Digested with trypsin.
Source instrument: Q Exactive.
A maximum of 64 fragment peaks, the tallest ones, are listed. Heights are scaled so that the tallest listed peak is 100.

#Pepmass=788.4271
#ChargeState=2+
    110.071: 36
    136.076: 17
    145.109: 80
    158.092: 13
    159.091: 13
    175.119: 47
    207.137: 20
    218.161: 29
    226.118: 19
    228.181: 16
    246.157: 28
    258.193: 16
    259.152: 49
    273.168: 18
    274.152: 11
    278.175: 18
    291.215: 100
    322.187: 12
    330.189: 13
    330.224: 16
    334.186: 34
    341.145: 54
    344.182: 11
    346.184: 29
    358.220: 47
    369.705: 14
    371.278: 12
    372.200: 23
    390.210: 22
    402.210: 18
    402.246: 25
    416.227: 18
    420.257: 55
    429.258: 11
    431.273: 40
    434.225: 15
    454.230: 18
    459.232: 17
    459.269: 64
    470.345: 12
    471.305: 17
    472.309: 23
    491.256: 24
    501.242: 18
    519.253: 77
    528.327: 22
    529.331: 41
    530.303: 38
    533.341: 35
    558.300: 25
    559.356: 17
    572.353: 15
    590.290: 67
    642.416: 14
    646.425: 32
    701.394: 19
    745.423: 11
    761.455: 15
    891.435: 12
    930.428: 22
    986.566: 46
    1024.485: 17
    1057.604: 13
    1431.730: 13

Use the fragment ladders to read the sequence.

The precursor is at m/z 788.4271, its charge is 2+, and its neutral mass is 1574.840 Da.

Here is the y series, read from the C-terminus and starting from water plus a proton (19.018):
y1 291.215: +272.197 = K(+144.10)
y2 420.257: +129.042 = E
y3 533.341: +113.084 = L/I
y4 646.425: +113.084 = L/I
y5 761.455: +115.030 = D
y7 986.566: +225.111 = a gap that may be P + Q (this step gives no order)
y8 1057.604: +71.038 = A
End of the y ladder to MH+: 518.24 = a gap that this step does not resolve

The b series goes from the N-terminus, and its starting value is a proton (1.007):
b1 246.157: +245.150 = T with the terminal +144.10
b3 390.210: +144.053 = a gap that may be G + S (this step gives no order)
b4 519.253: +129.043 = E
b5 590.290: +71.037 = A
b ion 930.428: +340.138 = a gap that this step does not resolve

So far the sequence reads [iTRAQ4plex]-T{144.053}EA{225.111}DLLEK[iTRAQ4plex], with masses in place of the unread parts. I and L are not distinguished.

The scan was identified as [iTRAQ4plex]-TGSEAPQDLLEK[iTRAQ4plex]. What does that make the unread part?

GS weighs 144.053, for the gap of 144.053.
PQ weighs 225.111, for the gap of 225.111.
Peptide mass: 1574.840 Da (calculated).

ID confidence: confident
Assigned peaks:
y1: 291.215
cleaved tag: 145.109
b4: 519.253
b5: 590.290
y2: 420.257
internal PQD: 341.145
y7: 986.566
y3: 533.341
y4: 646.425
a1: 218.161
b1: 246.157
y2-H2O: 402.246
a4: 491.256
b3-H2O: 372.200
b8: 930.428
b3: 390.210
b4-H2O: 501.242
internal PQDL: 454.230
y5: 761.455
y8: 1057.604